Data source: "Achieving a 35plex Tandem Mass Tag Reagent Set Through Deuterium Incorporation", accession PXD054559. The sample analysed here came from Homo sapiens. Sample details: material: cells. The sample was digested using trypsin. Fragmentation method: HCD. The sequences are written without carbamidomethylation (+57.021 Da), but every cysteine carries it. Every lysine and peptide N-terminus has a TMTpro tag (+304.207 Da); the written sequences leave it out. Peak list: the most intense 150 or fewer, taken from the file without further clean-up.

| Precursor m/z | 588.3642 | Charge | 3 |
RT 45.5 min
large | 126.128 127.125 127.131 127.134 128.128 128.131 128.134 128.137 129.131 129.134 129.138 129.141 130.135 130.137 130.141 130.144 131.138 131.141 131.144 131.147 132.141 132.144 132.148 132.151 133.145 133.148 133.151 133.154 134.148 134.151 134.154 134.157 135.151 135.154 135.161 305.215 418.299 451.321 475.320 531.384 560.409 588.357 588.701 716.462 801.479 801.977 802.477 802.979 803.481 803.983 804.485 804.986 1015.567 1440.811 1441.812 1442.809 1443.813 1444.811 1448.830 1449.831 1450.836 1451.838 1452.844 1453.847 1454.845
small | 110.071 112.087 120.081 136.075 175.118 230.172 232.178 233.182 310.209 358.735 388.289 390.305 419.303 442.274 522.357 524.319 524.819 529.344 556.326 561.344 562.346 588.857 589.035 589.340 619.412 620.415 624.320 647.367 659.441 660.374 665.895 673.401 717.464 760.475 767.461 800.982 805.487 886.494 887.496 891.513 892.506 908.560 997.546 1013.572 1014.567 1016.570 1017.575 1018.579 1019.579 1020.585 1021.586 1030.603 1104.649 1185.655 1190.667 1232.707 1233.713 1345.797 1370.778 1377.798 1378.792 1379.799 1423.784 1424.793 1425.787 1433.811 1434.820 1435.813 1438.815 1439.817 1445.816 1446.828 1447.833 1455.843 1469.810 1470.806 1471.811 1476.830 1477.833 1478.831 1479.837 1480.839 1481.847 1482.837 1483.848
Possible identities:
1) LIQTMRPPAK (prob. 0.99)
Formula: C67[13C]14H141N17[15N]4O19S | Precursor error: -4.3 ppm | Bond coverage: 7 of 9 | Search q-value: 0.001 | From protein: ATP-dependent RNA helicase DHX8 (DHX8, Q14562) | Residues: 88-97 | Residues the ladder does not order: T4-R6
Fragment assignments: 451.321 y1+ | 522.357 y2+ | 619.412 y3+ | 310.209 y3++ | 716.462 y4+ | 358.735 y4++ | 1104.649 y7+ | 1232.707 y8+ | 1345.797 y9+ | 673.401 y9++ | 418.299 b1+ | 531.384 b2+ | 659.441 b3+ | 524.319 b6++ | 1030.603 b6-NH3+ | 390.305 a1+ | 112.087 R-NH3 immonium | 305.215 cleaved tag | 126.128 reporter ion | 127.125 reporter ion | 127.131 reporter ion | 127.134 reporter ion | 128.128 reporter ion | 128.131 reporter ion | 128.134 reporter ion | 128.137 reporter ion | 129.131 reporter ion | 129.134 reporter ion | 129.138 reporter ion | 129.141 reporter ion | 130.135 reporter ion | 130.137 reporter ion | 130.141 reporter ion | 130.144 reporter ion | 131.138 reporter ion | 131.141 reporter ion | 131.144 reporter ion | 131.147 reporter ion | 132.141 reporter ion | 132.144 reporter ion | 132.148 reporter ion | 132.151 reporter ion | 133.145 reporter ion | 133.148 reporter ion | 133.151 reporter ion | 133.154 reporter ion | 134.148 reporter ion | 134.151 reporter ion | 134.154 reporter ion | 134.157 reporter ion | 135.151 reporter ion | 135.154 reporter ion | 135.161 reporter ion | 419.303 b1+ M+1 | 524.819 b6++ M+1 | 620.415 y3+ M+1 | 717.464 y4+ M+1 | 1233.713 y8+ M+1